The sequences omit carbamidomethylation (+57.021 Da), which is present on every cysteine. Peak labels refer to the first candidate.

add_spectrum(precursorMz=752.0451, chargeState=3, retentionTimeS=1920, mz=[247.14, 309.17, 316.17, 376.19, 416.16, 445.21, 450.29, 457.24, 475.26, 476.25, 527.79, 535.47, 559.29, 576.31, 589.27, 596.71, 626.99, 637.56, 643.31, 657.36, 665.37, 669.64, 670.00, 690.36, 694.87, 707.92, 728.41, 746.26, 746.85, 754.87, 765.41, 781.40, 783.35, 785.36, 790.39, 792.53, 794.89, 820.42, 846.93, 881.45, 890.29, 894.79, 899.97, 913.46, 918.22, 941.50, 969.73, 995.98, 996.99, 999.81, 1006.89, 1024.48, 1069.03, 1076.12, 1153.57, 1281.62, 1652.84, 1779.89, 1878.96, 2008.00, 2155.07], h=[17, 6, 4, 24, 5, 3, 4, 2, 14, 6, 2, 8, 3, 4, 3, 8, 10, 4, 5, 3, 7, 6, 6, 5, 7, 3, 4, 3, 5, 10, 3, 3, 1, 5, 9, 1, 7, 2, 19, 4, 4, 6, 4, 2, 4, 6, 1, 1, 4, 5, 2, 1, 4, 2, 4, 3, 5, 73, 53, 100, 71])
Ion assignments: {"247.14": "b(2)", "376.19": "b(3)", "450.29": "y(3)", "457.24": "b(4)-H2O", "475.26": "b(4)", "626.99": "y(16) 3+", "657.36": "b(6)-H2O", "665.37": "y(5)", "670.00": "y(17) 3+", "728.41": "b(7)-H2O", "754.87": "y(12) 2+", "781.40": "y(13)-H2O 2+", "790.39": "y(13) 2+", "846.93": "y(14) 2+", "881.45": "y(15)-H2O 2+", "995.98": "y(17)-NH3 2+", "1024.48": "y(8)", "1069.03": "y(18)-H2O 2+", "1779.89": "y(15)", "1878.96": "y(16)", "2008.00": "y(17)", "2155.07": "y(18)"}
Best hit: VFEVSLADLQKDEDQSFRK (99%)
PTMs: none | Calculated monoisotopic mass: 2253.1277 Da | Precursor error: -6.3 ppm | Matched intensity: 74% | Order not shown by the fragments: D8-K11, D12-D14, Q15-S16, F17-K19

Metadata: Taxon: Nicotiana benthamiana. Conditions of this sample: material: leaf; treatment: TurboID-EYFP-p14 (bait); extract: streptavidin enrichment of biotinylated proteins; dose: 200 µM biotin; time: 40 h post-infiltration plus 6 h biotin; method: timsTOF Pro 2, DDA. The digestion used trypsin.